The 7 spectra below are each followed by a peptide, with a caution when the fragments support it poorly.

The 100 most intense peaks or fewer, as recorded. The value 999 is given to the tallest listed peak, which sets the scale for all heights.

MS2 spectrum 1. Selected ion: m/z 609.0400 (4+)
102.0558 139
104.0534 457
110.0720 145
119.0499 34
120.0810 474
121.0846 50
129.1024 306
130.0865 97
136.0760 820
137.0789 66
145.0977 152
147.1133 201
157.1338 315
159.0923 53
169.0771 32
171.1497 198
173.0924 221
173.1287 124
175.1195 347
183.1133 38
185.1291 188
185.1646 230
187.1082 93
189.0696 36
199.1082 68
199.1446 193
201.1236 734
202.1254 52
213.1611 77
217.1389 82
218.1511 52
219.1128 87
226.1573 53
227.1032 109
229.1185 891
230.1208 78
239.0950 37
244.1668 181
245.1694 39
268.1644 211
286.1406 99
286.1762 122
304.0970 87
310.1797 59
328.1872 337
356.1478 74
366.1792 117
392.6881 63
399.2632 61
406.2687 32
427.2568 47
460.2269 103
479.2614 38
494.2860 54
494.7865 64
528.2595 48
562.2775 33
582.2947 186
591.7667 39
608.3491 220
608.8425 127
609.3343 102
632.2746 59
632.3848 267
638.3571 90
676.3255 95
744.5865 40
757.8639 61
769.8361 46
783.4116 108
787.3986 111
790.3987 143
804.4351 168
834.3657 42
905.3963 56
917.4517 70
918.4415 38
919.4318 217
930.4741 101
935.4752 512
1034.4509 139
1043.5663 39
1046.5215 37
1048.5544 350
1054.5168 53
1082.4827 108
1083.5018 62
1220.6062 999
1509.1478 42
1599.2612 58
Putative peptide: VEVVIPEEYMGDIMGDITSRR and an aluminium ion in place of three protons (+23.958 Da), position not fixed by the fragments
Conf.: probable, 90%
Alternatives: none in contention
Peak assignments: {"102.0558": "immonium E", "104.0534": "immonium M", "136.0760": "immonium Y", "137.0789": "immonium Y iso1", "171.1497": "internal-VV-CO", "175.1195": "y1", "185.1646": "internal-VI-CO", "189.0696": "internal-MG", "199.1082": "internal-PE-CO", "199.1446": "internal-VV", "201.1236": "a2", "202.1254": "a2 iso1", "213.1611": "internal-VI", "227.1032": "internal-PE", "229.1185": "b2", "230.1208": "b2 iso1", "286.1406": "internal-GDI", "304.0970": "internal-MGD", "310.1797": "b3-H2O", "328.1872": "b3", "399.2632": "a4", "427.2568": "b4", "582.2947": "y10 2+", "632.3848": "y5", "676.3255": "y12 2+", "757.8639": "y13 2+", "787.3986": "y7-NH3", "804.4351": "y7", "834.3657": "y14 2+", "917.4517": "y8-H2O", "918.4415": "y8-NH3", "919.4318": "b8", "935.4752": "y8", "1048.5544": "y9", "1082.4827": "b9", "1220.6062": "y11"}

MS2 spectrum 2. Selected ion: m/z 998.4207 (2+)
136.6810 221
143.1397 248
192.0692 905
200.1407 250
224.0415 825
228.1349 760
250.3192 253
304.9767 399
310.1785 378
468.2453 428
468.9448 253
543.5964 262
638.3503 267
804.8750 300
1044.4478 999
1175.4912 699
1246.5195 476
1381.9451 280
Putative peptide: LNMDEFAMGSSTEN(+0.98)SAYK
Conf.: probable, 90%
Alternatives: none in contention
Peak assignments: {"200.1407": "a2", "228.1349": "b2", "310.1785": "y2", "468.2453": "y4", "1044.4478": "y10", "1175.4912": "y11", "1246.5195": "y12"}

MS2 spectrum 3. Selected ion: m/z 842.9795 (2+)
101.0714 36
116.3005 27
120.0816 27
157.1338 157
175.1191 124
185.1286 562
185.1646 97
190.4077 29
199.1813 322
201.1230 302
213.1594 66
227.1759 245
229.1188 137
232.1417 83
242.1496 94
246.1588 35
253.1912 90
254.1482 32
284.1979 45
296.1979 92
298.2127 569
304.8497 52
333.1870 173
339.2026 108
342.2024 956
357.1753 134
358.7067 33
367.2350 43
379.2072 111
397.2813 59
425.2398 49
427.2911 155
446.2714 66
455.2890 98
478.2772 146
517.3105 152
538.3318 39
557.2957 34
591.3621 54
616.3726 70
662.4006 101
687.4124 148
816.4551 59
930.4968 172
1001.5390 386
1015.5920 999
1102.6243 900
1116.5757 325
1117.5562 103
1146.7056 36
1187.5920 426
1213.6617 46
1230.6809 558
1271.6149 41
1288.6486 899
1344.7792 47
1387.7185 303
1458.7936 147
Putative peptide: LLDIQSPE(+14.02)LAIVFGR
Conf.: probable, 85%
Alternatives: none in contention
Peak assignments: {"101.0714": "immonium Q", "120.0816": "immonium F", "157.1338": "internal-LA-CO", "175.1191": "y1", "185.1286": "internal-LA", "185.1646": "internal-IV-CO", "199.1813": "a2", "201.1230": "internal-LD-CO", "213.1594": "internal-IV", "227.1759": "b2", "229.1188": "internal-LD", "232.1417": "y2", "242.1496": "internal-IQ", "284.1979": "internal-AIV", "298.2127": "internal-LAI", "342.2024": "b3", "357.1753": "internal-DIQ", "379.2072": "y3", "397.2813": "internal-LAIV", "425.2398": "internal-PE(+14.02)LA", "427.2911": "a4", "455.2890": "b4", "478.2772": "y4", "591.3621": "y5", "662.4006": "y6", "1015.5920": "y9", "1102.6243": "y10", "1213.6617": "y11-NH3", "1230.6809": "y11", "1458.7936": "y13"}

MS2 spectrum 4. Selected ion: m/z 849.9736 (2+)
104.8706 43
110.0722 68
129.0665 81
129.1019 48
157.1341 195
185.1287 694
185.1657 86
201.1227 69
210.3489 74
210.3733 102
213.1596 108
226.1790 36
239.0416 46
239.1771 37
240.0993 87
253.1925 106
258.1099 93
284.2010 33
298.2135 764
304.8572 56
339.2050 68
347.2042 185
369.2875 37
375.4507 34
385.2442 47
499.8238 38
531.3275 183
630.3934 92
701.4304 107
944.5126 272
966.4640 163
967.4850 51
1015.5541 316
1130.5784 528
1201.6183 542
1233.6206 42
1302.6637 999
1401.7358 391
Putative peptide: ALIVTADANEAVALSAR(+14.02)
Conf.: probable, 85%
Alternatives: none in contention
Peak assignments: {"157.1341": "a2", "185.1287": "b2", "185.1657": "internal-IV-CO", "201.1227": "internal-VT", "213.1596": "internal-IV", "258.1099": "internal-ADA", "298.2135": "b3", "347.2042": "y3", "385.2442": "internal-IVTA", "531.3275": "y5", "630.3934": "y6", "701.4304": "y7", "944.5126": "y9", "1015.5541": "y10", "1130.5784": "y11", "1201.6183": "y12", "1302.6637": "y13", "1401.7358": "y14"}

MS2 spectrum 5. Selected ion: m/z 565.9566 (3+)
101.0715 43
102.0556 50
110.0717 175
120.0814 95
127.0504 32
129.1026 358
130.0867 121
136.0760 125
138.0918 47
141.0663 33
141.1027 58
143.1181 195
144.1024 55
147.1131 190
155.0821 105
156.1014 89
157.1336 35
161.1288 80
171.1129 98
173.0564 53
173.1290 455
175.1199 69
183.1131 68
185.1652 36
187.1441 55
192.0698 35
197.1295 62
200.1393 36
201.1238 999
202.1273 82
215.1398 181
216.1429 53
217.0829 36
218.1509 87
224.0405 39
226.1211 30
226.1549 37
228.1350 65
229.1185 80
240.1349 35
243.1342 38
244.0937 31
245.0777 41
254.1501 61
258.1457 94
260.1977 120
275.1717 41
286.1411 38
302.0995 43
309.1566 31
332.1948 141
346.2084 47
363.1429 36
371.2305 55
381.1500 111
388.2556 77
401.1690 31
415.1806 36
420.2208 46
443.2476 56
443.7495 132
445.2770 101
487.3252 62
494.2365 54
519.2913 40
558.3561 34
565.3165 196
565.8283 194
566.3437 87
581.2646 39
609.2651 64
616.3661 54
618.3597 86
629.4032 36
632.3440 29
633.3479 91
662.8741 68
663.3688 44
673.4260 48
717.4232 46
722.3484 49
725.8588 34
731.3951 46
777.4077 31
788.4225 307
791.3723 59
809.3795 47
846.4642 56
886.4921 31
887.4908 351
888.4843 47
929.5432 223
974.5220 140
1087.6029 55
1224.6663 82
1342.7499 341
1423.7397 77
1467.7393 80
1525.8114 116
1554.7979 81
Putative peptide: unassigned

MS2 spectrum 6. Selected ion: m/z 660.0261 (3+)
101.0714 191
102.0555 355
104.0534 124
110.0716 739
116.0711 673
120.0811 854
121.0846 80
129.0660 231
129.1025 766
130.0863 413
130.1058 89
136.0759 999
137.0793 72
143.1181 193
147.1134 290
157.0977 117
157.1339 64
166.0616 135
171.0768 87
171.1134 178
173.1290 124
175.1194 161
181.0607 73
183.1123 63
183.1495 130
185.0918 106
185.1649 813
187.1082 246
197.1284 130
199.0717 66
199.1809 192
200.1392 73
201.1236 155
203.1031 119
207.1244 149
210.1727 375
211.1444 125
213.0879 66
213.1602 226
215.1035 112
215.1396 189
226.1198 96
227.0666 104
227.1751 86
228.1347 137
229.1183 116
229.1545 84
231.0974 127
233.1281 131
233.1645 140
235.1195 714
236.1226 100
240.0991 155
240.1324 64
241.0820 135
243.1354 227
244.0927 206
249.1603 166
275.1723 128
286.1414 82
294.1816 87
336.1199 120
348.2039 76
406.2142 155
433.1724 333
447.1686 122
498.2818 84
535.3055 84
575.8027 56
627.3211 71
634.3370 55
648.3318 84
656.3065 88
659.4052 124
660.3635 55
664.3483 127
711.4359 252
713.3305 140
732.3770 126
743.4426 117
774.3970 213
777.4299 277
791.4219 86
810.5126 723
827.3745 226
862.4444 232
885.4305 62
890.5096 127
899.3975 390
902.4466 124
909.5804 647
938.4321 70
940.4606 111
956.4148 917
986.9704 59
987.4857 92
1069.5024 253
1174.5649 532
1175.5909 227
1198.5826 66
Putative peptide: unidentified

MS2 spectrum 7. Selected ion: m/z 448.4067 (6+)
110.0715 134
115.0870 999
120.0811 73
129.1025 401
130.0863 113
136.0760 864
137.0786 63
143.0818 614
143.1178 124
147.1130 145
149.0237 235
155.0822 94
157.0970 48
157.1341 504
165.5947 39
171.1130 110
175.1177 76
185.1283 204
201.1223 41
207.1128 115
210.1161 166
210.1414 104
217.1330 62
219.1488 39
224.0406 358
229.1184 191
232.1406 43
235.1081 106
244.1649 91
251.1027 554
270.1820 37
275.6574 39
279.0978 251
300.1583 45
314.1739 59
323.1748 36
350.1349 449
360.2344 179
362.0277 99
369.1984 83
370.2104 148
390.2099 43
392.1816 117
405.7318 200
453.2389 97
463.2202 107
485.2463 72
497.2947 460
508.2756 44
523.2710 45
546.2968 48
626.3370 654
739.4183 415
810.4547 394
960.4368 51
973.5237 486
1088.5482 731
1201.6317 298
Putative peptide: YADLTSGVRIQLHSPEEVLSRWK isolated at M+1
Conf.: outside chance, 20%
Alternatives: ALQAQINPHFLYN(+0.98)TLESINWLAK (outside chance, 5%)
Peak assignments, taking the likeliest candidate: {"110.0715": "immonium H", "129.1025": "y1-H2O", "130.0863": "y1-NH3", "136.0760": "immonium Y", "137.0786": "immonium Y iso1", "147.1130": "y1", "207.1128": "a2", "235.1081": "b2", "350.1349": "b3", "463.2202": "b4"}

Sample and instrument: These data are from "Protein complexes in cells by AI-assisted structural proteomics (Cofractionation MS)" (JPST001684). Sampled organism(s): Bacillus subtilis subsp. subtilis str. 168. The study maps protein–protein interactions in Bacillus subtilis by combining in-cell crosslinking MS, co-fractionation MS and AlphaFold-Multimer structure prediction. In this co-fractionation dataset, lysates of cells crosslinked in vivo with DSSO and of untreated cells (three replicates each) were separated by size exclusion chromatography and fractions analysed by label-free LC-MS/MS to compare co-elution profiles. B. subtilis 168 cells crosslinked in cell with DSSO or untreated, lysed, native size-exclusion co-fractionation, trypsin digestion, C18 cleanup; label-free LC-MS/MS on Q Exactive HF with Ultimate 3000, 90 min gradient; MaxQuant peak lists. Protein cleavage by trypsin.